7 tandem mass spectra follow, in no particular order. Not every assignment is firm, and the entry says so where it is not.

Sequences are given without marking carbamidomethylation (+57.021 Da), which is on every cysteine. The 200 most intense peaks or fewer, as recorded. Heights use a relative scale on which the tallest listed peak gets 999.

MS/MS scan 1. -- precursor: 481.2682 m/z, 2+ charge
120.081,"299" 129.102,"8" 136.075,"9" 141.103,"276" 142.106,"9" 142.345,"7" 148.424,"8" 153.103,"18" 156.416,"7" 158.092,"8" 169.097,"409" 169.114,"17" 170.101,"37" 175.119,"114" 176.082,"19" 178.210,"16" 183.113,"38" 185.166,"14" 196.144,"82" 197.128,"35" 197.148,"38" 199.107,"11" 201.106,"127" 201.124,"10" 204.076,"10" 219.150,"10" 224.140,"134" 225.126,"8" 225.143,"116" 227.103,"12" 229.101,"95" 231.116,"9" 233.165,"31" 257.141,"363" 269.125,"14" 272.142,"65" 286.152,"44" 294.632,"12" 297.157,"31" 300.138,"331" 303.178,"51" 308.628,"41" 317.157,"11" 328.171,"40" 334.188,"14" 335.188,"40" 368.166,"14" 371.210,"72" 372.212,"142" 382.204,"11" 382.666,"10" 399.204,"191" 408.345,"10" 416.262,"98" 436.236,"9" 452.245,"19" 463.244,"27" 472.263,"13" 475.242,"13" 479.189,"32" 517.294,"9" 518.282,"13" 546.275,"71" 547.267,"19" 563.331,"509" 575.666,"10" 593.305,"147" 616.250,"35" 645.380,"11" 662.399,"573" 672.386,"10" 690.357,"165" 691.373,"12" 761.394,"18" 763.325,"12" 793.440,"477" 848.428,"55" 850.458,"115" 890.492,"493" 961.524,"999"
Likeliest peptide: not identified

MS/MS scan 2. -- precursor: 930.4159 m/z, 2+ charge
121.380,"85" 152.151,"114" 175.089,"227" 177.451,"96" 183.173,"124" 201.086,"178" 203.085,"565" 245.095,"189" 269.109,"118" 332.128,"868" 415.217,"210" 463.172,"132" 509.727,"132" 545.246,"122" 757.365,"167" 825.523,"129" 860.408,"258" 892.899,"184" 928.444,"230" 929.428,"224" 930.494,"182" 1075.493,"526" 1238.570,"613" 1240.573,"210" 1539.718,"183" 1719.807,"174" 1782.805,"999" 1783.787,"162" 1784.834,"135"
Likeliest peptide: unidentified

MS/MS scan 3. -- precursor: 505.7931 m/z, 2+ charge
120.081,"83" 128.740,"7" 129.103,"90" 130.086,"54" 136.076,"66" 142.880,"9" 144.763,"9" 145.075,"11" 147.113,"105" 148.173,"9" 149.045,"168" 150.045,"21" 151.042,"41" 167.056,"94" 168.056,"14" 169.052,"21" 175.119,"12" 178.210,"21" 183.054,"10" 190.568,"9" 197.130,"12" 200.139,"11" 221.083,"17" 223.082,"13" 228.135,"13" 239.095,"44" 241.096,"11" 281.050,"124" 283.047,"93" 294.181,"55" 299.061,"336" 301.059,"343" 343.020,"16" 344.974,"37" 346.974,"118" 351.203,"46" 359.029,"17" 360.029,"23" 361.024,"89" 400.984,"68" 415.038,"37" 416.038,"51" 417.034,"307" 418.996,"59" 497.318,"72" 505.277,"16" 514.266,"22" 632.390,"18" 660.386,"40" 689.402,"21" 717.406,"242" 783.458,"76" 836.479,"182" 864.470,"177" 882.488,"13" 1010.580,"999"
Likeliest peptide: RVLQYGFK [75%]
Assignments:
147.113  y1+
294.181  y2+
351.203  y3+
514.266  y4+
497.318  b4+
660.386  b5+
717.406  b6+
864.470  b7+
129.103  y1-H2O+
130.086  y1-NH3+
632.390  a5+
836.479  a7+
1010.580  prec+
120.081  imm(F)
136.076  imm(Y)

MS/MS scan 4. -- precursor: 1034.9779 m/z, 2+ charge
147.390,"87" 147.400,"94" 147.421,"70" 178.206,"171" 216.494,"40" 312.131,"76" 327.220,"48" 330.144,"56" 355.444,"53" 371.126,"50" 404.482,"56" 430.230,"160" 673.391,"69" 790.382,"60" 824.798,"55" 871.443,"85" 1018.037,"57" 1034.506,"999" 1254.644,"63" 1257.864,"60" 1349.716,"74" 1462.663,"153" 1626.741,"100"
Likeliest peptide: unidentified

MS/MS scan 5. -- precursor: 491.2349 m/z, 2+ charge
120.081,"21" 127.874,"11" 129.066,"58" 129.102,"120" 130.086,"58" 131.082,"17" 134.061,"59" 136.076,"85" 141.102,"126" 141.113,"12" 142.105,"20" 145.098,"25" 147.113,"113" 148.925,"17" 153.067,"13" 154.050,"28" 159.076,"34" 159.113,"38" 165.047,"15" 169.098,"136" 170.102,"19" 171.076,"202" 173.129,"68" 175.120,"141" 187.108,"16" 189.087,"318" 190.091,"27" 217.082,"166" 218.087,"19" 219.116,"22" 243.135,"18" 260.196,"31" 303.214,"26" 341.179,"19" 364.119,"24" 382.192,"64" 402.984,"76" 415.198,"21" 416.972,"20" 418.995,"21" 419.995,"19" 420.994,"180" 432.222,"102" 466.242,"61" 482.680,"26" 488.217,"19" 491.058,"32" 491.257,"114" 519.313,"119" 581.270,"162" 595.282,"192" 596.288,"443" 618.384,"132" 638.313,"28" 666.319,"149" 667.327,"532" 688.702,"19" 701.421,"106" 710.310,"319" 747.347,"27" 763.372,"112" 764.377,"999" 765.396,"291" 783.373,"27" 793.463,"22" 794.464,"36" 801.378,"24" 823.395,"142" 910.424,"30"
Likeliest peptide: ASLEDYQR [90%]
Mass error: -1.1 ppm
Share of listed intensity explained: 15%
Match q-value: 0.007
Residues whose order the peaks leave open: Y6-Q7
Assignments:
175.120  y1+
466.242  y3+
581.270  y4+
710.310  y5+
823.395  y6+
910.424  y7+
159.076  b2+
131.082  a2+
136.076  imm(Y)

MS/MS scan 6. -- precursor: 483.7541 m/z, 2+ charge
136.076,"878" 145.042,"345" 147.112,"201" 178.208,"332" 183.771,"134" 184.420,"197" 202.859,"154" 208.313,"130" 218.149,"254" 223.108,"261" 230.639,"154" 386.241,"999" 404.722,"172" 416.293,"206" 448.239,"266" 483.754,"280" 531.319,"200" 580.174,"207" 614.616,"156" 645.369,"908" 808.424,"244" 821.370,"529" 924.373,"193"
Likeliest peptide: ASYNDLRK [95%]
Mass error: +0.6 ppm
Share of listed intensity explained: 45%
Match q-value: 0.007
Taxon: Trichoplusia ni
Residues whose order the peaks leave open: L6-R7
Assignments:
147.112  y1+
416.293  y3+
531.319  y4+
645.369  y5+
808.424  y6+
404.722  y6++
448.239  y7++
483.754  prec++
136.076  imm(Y)

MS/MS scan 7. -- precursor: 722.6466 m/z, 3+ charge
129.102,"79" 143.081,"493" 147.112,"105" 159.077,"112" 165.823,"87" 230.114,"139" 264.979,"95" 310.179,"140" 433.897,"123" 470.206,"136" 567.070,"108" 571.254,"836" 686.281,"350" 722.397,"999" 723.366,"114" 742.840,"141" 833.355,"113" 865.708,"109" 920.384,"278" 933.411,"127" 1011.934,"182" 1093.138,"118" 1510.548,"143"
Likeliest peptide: not identified

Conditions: Organisms in this study: Spodoptera frugiperda and Trichoplusia ni. The digestion used trypsin. Processing: isotope clusters collapsed and converted to charge 1; other peaks left as measured.